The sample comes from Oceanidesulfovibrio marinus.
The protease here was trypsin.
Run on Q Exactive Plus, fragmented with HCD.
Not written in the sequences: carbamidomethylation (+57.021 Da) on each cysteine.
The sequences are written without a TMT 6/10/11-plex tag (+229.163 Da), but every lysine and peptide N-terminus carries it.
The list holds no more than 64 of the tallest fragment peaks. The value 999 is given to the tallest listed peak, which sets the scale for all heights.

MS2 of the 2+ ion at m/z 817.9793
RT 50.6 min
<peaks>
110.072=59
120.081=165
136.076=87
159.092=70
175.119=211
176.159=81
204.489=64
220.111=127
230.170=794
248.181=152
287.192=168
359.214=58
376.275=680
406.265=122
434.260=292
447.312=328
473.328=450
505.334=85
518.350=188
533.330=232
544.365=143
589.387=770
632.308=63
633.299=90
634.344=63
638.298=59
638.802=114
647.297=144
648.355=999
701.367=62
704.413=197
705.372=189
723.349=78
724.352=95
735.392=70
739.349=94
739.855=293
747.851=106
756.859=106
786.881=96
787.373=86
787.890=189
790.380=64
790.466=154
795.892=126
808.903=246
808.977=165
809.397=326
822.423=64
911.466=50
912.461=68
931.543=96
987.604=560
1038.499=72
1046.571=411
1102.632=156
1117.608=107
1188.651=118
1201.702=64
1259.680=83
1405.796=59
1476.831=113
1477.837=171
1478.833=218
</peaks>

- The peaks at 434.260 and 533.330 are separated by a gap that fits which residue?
  Peak-to-peak difference 99.070; matches valine (V), residue mass 99.068.

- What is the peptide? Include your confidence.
  GFVN(+0.98)GILDAAAK (99%)

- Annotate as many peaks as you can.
  120.081: imm F, 230.170: whole tag, 287.192: b1, 376.275: y1, 406.265: a2, 434.260: b2, 447.312: y2, 505.334: a3, 518.350: y3, 533.330: b3, 589.387: y4, 648.355: b4, 704.413: y5, 705.372: b5, 808.977: precursor-H2O 2+, 931.543: b7, 987.604: y8, 1046.571: b8, 1102.632: y9, 1117.608: b9, 1188.651: b10, 1201.702: y10, 1259.680: b11